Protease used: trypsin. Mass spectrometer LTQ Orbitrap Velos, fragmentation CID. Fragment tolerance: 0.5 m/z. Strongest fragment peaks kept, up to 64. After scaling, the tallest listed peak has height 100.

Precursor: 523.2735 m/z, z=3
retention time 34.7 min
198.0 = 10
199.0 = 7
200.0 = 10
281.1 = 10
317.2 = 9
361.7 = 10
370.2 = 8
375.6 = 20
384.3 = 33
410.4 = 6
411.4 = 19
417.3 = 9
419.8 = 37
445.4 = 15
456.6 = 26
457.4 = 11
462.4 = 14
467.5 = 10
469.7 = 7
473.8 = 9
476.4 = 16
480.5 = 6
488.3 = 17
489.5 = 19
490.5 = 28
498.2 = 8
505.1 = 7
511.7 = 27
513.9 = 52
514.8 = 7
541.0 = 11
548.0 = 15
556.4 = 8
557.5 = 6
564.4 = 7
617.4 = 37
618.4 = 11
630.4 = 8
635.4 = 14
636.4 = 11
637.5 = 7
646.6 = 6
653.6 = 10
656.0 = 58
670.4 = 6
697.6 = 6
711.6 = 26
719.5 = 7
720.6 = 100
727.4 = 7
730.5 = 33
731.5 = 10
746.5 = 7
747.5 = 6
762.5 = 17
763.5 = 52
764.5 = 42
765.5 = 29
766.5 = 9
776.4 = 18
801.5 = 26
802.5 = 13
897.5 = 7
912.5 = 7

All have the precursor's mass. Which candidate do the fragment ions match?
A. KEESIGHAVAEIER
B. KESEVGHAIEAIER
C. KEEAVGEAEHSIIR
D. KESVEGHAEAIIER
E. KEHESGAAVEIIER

B

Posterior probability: 0.99
Peak annotations: 317.2 [a3], 384.3 [b7++], 417.3 [y3], 419.8 [b8++], 467.5 [b9-H2O++], 469.7 [y8++], 476.4 [b9++], 488.3 [y4], 498.2 [y9++], 541.0 [b10++], 548.0 [y10++], 556.4 [b5-NH3], 617.4 [y5], 618.4 [y5 isotope], 630.4 [b6], 656.0 [y12++], 697.6 [b13++], 720.6 [y13++], 730.5 [y6], 731.5 [y6 isotope], 801.5 [y7], 802.5 [y7 isotope]